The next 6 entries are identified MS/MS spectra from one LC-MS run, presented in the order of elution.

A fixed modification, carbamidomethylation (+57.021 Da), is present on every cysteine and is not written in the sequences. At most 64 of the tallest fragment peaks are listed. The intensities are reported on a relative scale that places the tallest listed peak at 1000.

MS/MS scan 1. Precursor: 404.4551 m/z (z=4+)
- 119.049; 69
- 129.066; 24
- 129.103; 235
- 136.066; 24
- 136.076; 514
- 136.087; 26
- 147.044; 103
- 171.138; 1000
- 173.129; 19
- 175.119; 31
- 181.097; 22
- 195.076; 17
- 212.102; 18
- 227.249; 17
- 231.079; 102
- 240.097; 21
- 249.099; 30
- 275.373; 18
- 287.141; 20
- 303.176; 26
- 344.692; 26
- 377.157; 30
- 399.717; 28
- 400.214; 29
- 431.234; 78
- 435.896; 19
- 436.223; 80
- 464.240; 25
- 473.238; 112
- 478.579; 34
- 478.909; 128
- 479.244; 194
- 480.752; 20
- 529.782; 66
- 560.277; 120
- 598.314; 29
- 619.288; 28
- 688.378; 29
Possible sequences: {"YQQHLEQKEQQR": "99%"}
Mods: none | Matched intensity: 33%
Assignments:
- 119.049; 69 (unassigned)
- 129.066; 24 (unassigned)
- 129.103; 235 (unassigned)
- 136.066; 24 (unassigned)
- 136.076; 514 (imm Y)
- 136.087; 26 (unassigned)
- 147.044; 103 (unassigned)
- 171.138; 1000 (unassigned)
- 173.129; 19 (unassigned)
- 175.119; 31 (y1)
- 181.097; 22 (unassigned)
- 195.076; 17 (unassigned)
- 212.102; 18 (unassigned)
- 227.249; 17 (unassigned)
- 231.079; 102 (unassigned)
- 240.097; 21 (unassigned)
- 249.099; 30 (unassigned)
- 275.373; 18 (unassigned)
- 287.141; 20 (unassigned)
- 303.176; 26 (y2)
- 344.692; 26 (y5²⁺)
- 377.157; 30 (unassigned)
- 399.717; 28 (y6-H2O²⁺)
- 400.214; 29 (y6-NH3²⁺)
- 431.234; 78 (y3)
- 435.896; 19 (unassigned)
- 436.223; 80 (unassigned)
- 464.240; 25 (y7-H2O²⁺)
- 473.238; 112 (y7²⁺)
- 478.579; 34 (unassigned)
- 478.909; 128 (unassigned)
- 479.244; 194 (unassigned)
- 480.752; 20 (unassigned)
- 529.782; 66 (y8²⁺)
- 560.277; 120 (y4)
- 598.314; 29 (y9²⁺)
- 619.288; 28 (unassigned)
- 688.378; 29 (y5)

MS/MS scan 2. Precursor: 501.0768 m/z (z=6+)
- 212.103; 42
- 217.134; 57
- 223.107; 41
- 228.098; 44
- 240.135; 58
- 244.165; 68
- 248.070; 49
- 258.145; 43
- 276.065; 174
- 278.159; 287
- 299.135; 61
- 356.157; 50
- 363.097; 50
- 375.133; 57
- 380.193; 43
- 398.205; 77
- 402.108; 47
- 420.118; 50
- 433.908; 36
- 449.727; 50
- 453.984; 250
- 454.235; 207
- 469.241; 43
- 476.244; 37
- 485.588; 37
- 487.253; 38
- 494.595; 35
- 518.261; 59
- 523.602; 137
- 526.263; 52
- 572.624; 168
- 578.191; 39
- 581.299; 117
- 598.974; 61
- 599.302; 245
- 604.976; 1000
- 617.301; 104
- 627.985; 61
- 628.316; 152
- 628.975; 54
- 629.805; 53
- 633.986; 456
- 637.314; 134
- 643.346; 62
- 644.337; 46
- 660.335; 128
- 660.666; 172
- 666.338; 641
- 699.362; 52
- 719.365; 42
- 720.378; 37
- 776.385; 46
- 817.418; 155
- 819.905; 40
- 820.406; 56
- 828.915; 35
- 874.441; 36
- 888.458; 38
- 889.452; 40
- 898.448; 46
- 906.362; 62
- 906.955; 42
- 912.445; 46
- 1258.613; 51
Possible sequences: {"VASASAGSCDVPSPFNHRPGSHLDSHRR": "90%"}
Mods: only the fixed ones | Matched intensity: 56%
Assignments:
- 212.103; 42 (unassigned)
- 217.134; 57 (unassigned)
- 223.107; 41 (unassigned)
- 228.098; 44 (unassigned)
- 240.135; 58 (b3-H2O)
- 244.165; 68 (unassigned)
- 248.070; 49 (int SC)
- 258.145; 43 (b3)
- 276.065; 174 (int CD)
- 278.159; 287 (y4²⁺)
- 299.135; 61 (unassigned)
- 356.157; 50 (unassigned)
- 363.097; 50 (int SCD)
- 375.133; 57 (int CDV)
- 380.193; 43 (unassigned)
- 398.205; 77 (b5-H2O)
- 402.108; 47 (unassigned)
- 420.118; 50 (int GSCD)
- 433.908; 36 (unassigned)
- 449.727; 50 (unassigned)
- 453.984; 250 (unassigned)
- 454.235; 207 (unassigned)
- 469.241; 43 (b6-H2O)
- 476.244; 37 (unassigned)
- 485.588; 37 (y12³⁺)
- 487.253; 38 (b6)
- 494.595; 35 (unassigned)
- 518.261; 59 (unassigned)
- 523.602; 137 (y13³⁺)
- 526.263; 52 (b7-H2O)
- 572.624; 168 (y14³⁺)
- 578.191; 39 (unassigned)
- 581.299; 117 (y10²⁺)
- 598.974; 61 (unassigned)
- 599.302; 245 (unassigned)
- 604.976; 1000 (y15³⁺)
- 617.301; 104 (unassigned)
- 627.985; 61 (unassigned)
- 628.316; 152 (unassigned)
- 628.975; 54 (unassigned)
- 629.805; 53 (unassigned)
- 633.986; 456 (y16³⁺)
- 637.314; 134 (unassigned)
- 643.346; 62 (unassigned)
- 644.337; 46 (unassigned)
- 660.335; 128 (unassigned)
- 660.666; 172 (unassigned)
- 666.338; 641 (y17³⁺)
- 699.362; 52 (y18³⁺)
- 719.365; 42 (y12-NH3²⁺)
- 720.378; 37 (unassigned)
- 776.385; 46 (y13-NH3²⁺)
- 817.418; 155 (unassigned)
- 819.905; 40 (unassigned)
- 820.406; 56 (unassigned)
- 828.915; 35 (unassigned)
- 874.441; 36 (unassigned)
- 888.458; 38 (unassigned)
- 889.452; 40 (unassigned)
- 898.448; 46 (y15-NH3²⁺)
- 906.362; 62 (b10)
- 906.955; 42 (y15²⁺)
- 912.445; 46 (unassigned)
- 1258.613; 51 (unassigned)

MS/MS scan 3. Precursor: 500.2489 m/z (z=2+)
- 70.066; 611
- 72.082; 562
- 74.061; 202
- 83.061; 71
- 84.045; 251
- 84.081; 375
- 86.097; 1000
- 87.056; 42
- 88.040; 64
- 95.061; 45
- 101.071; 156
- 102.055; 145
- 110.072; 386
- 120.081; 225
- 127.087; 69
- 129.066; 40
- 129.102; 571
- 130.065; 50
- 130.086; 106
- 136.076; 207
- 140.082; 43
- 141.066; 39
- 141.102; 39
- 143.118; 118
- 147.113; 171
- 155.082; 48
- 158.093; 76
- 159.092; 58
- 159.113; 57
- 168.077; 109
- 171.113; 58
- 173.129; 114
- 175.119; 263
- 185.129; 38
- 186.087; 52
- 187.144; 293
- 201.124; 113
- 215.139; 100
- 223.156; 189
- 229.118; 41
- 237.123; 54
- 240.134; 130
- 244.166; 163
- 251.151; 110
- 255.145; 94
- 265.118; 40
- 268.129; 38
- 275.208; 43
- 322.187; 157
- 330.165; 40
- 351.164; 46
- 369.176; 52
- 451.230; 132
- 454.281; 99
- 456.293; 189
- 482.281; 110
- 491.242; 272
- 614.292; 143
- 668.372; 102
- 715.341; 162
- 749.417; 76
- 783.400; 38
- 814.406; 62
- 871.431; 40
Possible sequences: {"QGVTYEFR": "99%"}
Mods: none | Matched intensity: 34%
Assignments:
- 70.066; 611 (unassigned)
- 72.082; 562 (imm V)
- 74.061; 202 (imm T)
- 83.061; 71 (unassigned)
- 84.045; 251 (imm E-H2O)
- 84.081; 375 (unassigned)
- 86.097; 1000 (unassigned)
- 87.056; 42 (unassigned)
- 88.040; 64 (unassigned)
- 95.061; 45 (unassigned)
- 101.071; 156 (a1)
- 102.055; 145 (imm E)
- 110.072; 386 (unassigned)
- 120.081; 225 (imm F)
- 127.087; 69 (unassigned)
- 129.066; 40 (unassigned)
- 129.102; 571 (unassigned)
- 130.065; 50 (unassigned)
- 130.086; 106 (unassigned)
- 136.076; 207 (imm Y)
- 140.082; 43 (unassigned)
- 141.066; 39 (unassigned)
- 141.102; 39 (unassigned)
- 143.118; 118 (unassigned)
- 147.113; 171 (unassigned)
- 155.082; 48 (unassigned)
- 158.093; 76 (a2)
- 159.092; 58 (unassigned)
- 159.113; 57 (unassigned)
- 168.077; 109 (b2-H2O)
- 171.113; 58 (unassigned)
- 173.129; 114 (unassigned)
- 175.119; 263 (y1)
- 185.129; 38 (unassigned)
- 186.087; 52 (b2)
- 187.144; 293 (unassigned)
- 201.124; 113 (unassigned)
- 215.139; 100 (unassigned)
- 223.156; 189 (unassigned)
- 229.118; 41 (unassigned)
- 237.123; 54 (unassigned)
- 240.134; 130 (unassigned)
- 244.166; 163 (unassigned)
- 251.151; 110 (unassigned)
- 255.145; 94 (unassigned)
- 265.118; 40 (unassigned)
- 268.129; 38 (b3-NH3)
- 275.208; 43 (unassigned)
- 322.187; 157 (y2)
- 330.165; 40 (unassigned)
- 351.164; 46 (unassigned)
- 369.176; 52 (b4-NH3)
- 451.230; 132 (y3)
- 454.281; 99 (unassigned)
- 456.293; 189 (unassigned)
- 482.281; 110 (unassigned)
- 491.242; 272 (precursor-H2O²⁺)
- 614.292; 143 (y4)
- 668.372; 102 (unassigned)
- 715.341; 162 (y5)
- 749.417; 76 (unassigned)
- 783.400; 38 (unassigned)
- 814.406; 62 (y6)
- 871.431; 40 (y7)
Likely interfering peptide: TLDPDPAIR (2+, m/z 499.27): b2 = 215.139 | b3 = 330.165 | y4 = 456.293 | y6 = 668.372 | y7 = 783.400

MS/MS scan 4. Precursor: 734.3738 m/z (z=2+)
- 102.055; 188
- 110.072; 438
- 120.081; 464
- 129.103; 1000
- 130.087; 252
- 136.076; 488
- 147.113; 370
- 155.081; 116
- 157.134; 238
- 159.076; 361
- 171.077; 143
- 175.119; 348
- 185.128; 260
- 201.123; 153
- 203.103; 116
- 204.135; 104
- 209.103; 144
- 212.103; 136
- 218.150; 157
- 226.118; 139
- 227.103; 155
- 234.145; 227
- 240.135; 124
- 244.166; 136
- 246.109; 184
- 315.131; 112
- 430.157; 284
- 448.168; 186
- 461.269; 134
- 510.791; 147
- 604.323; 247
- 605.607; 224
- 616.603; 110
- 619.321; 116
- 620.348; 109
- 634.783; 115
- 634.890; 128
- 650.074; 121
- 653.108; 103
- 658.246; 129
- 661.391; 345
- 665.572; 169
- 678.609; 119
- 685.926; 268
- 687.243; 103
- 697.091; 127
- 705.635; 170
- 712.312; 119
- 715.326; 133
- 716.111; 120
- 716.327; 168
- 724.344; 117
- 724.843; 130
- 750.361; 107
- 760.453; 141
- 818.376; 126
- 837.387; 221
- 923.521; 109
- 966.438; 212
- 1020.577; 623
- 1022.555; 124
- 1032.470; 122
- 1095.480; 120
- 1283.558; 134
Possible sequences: {"TGSSDPYVTVQVSK": "99%"}
Mods: none | Matched intensity: 39%
Assignments:
- 102.055; 188 (unassigned)
- 110.072; 438 (unassigned)
- 120.081; 464 (unassigned)
- 129.103; 1000 (y1-H2O)
- 130.087; 252 (y1-NH3)
- 136.076; 488 (imm Y)
- 147.113; 370 (y1)
- 155.081; 116 (unassigned)
- 157.134; 238 (unassigned)
- 159.076; 361 (b2)
- 171.077; 143 (unassigned)
- 175.119; 348 (unassigned)
- 185.128; 260 (unassigned)
- 201.123; 153 (unassigned)
- 203.103; 116 (unassigned)
- 204.135; 104 (unassigned)
- 209.103; 144 (unassigned)
- 212.103; 136 (unassigned)
- 218.150; 157 (unassigned)
- 226.118; 139 (unassigned)
- 227.103; 155 (unassigned)
- 234.145; 227 (y2)
- 240.135; 124 (unassigned)
- 244.166; 136 (unassigned)
- 246.109; 184 (b3)
- 315.131; 112 (b4-H2O)
- 430.157; 284 (b5-H2O)
- 448.168; 186 (b5)
- 461.269; 134 (y4)
- 510.791; 147 (y9²⁺)
- 604.323; 247 (unassigned)
- 605.607; 224 (unassigned)
- 616.603; 110 (unassigned)
- 619.321; 116 (unassigned)
- 620.348; 109 (unassigned)
- 634.783; 115 (unassigned)
- 634.890; 128 (unassigned)
- 650.074; 121 (unassigned)
- 653.108; 103 (unassigned)
- 658.246; 129 (unassigned)
- 661.391; 345 (y6)
- 665.572; 169 (unassigned)
- 678.609; 119 (unassigned)
- 685.926; 268 (unassigned)
- 687.243; 103 (unassigned)
- 697.091; 127 (unassigned)
- 705.635; 170 (unassigned)
- 712.312; 119 (unassigned)
- 715.326; 133 (unassigned)
- 716.111; 120 (unassigned)
- 716.327; 168 (unassigned)
- 724.344; 117 (unassigned)
- 724.843; 130 (unassigned)
- 750.361; 107 (unassigned)
- 760.453; 141 (y7)
- 818.376; 126 (unassigned)
- 837.387; 221 (unassigned)
- 923.521; 109 (y8)
- 966.438; 212 (unassigned)
- 1020.577; 623 (y9)
- 1022.555; 124 (unassigned)
- 1032.470; 122 (unassigned)
- 1095.480; 120 (unassigned)
- 1283.558; 134 (unassigned)
Likely interfering peptide: LASTEESMCQLAK (2+, m/z 734.34): b2 = 185.128 | y2 = 218.150 | y5 = 619.321 | y6 = 750.361 | y8 = 966.438 | y9 = 1095.480 | y11 = 1283.558

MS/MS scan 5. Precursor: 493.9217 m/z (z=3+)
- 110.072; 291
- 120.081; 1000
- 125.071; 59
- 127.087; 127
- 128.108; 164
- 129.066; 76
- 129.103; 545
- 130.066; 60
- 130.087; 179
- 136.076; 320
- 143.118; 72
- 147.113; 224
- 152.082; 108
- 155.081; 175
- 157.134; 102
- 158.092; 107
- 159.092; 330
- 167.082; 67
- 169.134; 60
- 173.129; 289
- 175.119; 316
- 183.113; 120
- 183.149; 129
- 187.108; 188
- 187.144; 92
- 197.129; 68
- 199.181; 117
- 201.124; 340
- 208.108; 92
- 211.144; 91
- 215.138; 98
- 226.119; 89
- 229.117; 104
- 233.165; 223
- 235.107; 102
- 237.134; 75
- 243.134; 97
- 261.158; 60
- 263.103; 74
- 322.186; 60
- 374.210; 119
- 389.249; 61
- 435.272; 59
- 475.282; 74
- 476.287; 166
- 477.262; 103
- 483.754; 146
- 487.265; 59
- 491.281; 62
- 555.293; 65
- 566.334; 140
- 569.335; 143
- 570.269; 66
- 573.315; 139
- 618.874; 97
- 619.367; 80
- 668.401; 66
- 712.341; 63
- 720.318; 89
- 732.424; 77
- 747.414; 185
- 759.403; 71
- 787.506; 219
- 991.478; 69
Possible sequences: {"LDFIEDPNFKNK": "99%"}
Mods: none | Matched intensity: 32%
Assignments:
- 110.072; 291 (unassigned)
- 120.081; 1000 (imm F)
- 125.071; 59 (unassigned)
- 127.087; 127 (unassigned)
- 128.108; 164 (unassigned)
- 129.066; 76 (unassigned)
- 129.103; 545 (y1-H2O)
- 130.066; 60 (unassigned)
- 130.087; 179 (y1-NH3)
- 136.076; 320 (unassigned)
- 143.118; 72 (unassigned)
- 147.113; 224 (y1)
- 152.082; 108 (unassigned)
- 155.081; 175 (unassigned)
- 157.134; 102 (unassigned)
- 158.092; 107 (unassigned)
- 159.092; 330 (unassigned)
- 167.082; 67 (unassigned)
- 169.134; 60 (unassigned)
- 173.129; 289 (unassigned)
- 175.119; 316 (unassigned)
- 183.113; 120 (unassigned)
- 183.149; 129 (unassigned)
- 187.108; 188 (unassigned)
- 187.144; 92 (unassigned)
- 197.129; 68 (unassigned)
- 199.181; 117 (unassigned)
- 201.124; 340 (a2)
- 208.108; 92 (unassigned)
- 211.144; 91 (unassigned)
- 215.138; 98 (unassigned)
- 226.119; 89 (unassigned)
- 229.117; 104 (b2)
- 233.165; 223 (unassigned)
- 235.107; 102 (unassigned)
- 237.134; 75 (unassigned)
- 243.134; 97 (unassigned)
- 261.158; 60 (y2)
- 263.103; 74 (unassigned)
- 322.186; 60 (unassigned)
- 374.210; 119 (y6²⁺)
- 389.249; 61 (y3)
- 435.272; 59 (unassigned)
- 475.282; 74 (unassigned)
- 476.287; 166 (unassigned)
- 477.262; 103 (unassigned)
- 483.754; 146 (unassigned)
- 487.265; 59 (int PNFK)
- 491.281; 62 (unassigned)
- 555.293; 65 (unassigned)
- 566.334; 140 (unassigned)
- 569.335; 143 (unassigned)
- 570.269; 66 (unassigned)
- 573.315; 139 (unassigned)
- 618.874; 97 (unassigned)
- 619.367; 80 (unassigned)
- 668.401; 66 (unassigned)
- 712.341; 63 (unassigned)
- 720.318; 89 (unassigned)
- 732.424; 77 (unassigned)
- 747.414; 185 (y6)
- 759.403; 71 (unassigned)
- 787.506; 219 (unassigned)
- 991.478; 69 (y8)

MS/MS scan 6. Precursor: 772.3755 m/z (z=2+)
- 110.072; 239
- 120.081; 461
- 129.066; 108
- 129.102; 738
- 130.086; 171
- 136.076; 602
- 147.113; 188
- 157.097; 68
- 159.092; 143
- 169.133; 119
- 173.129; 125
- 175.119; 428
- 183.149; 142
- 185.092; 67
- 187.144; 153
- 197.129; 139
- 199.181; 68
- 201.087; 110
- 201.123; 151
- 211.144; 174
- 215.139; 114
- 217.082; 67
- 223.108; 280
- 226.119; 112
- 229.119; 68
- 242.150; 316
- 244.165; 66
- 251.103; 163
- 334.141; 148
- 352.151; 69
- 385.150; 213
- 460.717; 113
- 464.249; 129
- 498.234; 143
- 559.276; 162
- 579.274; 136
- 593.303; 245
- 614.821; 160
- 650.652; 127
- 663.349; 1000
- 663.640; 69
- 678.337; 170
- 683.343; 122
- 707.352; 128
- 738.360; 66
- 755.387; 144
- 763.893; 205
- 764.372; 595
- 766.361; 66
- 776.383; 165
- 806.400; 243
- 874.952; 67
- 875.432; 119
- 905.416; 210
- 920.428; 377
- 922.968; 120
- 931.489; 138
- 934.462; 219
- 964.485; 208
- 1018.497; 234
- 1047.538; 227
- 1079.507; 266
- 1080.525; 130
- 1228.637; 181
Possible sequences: {"SYTLDSLGNPSAYR": "99%"}
Mods: none | Matched intensity: 25%
Assignments:
- 110.072; 239 (unassigned)
- 120.081; 461 (unassigned)
- 129.066; 108 (unassigned)
- 129.102; 738 (unassigned)
- 130.086; 171 (unassigned)
- 136.076; 602 (imm Y)
- 147.113; 188 (unassigned)
- 157.097; 68 (unassigned)
- 159.092; 143 (unassigned)
- 169.133; 119 (unassigned)
- 173.129; 125 (unassigned)
- 175.119; 428 (y1)
- 183.149; 142 (unassigned)
- 185.092; 67 (unassigned)
- 187.144; 153 (unassigned)
- 197.129; 139 (unassigned)
- 199.181; 68 (unassigned)
- 201.087; 110 (unassigned)
- 201.123; 151 (unassigned)
- 211.144; 174 (unassigned)
- 215.139; 114 (unassigned)
- 217.082; 67 (unassigned)
- 223.108; 280 (a2)
- 226.119; 112 (unassigned)
- 229.119; 68 (unassigned)
- 242.150; 316 (unassigned)
- 244.165; 66 (unassigned)
- 251.103; 163 (b2)
- 334.141; 148 (b3-H2O)
- 352.151; 69 (b3)
- 385.150; 213 (unassigned)
- 460.717; 113 (unassigned)
- 464.249; 129 (unassigned)
- 498.234; 143 (unassigned)
- 559.276; 162 (unassigned)
- 579.274; 136 (unassigned)
- 593.303; 245 (y5)
- 614.821; 160 (unassigned)
- 650.652; 127 (unassigned)
- 663.349; 1000 (unassigned)
- 663.640; 69 (unassigned)
- 678.337; 170 (unassigned)
- 683.343; 122 (unassigned)
- 707.352; 128 (y6)
- 738.360; 66 (unassigned)
- 755.387; 144 (unassigned)
- 763.893; 205 (unassigned)
- 764.372; 595 (y7)
- 766.361; 66 (unassigned)
- 776.383; 165 (unassigned)
- 806.400; 243 (unassigned)
- 874.952; 67 (unassigned)
- 875.432; 119 (unassigned)
- 905.416; 210 (unassigned)
- 920.428; 377 (unassigned)
- 922.968; 120 (unassigned)
- 931.489; 138 (unassigned)
- 934.462; 219 (unassigned)
- 964.485; 208 (y9)
- 1018.497; 234 (unassigned)
- 1047.538; 227 (unassigned)
- 1079.507; 266 (y10)
- 1080.525; 130 (unassigned)
- 1228.637; 181 (unassigned)

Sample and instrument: Species listed for the study: Homo sapiens and Mus musculus. Recorded for this sample: strain: hiPSC-derived induced neurons; material: induced neurons; time: 3 weeks; extract: postsynaptic density fraction. Peptides were generated by digestion with trypsin. Measured on Q Exactive (HCD).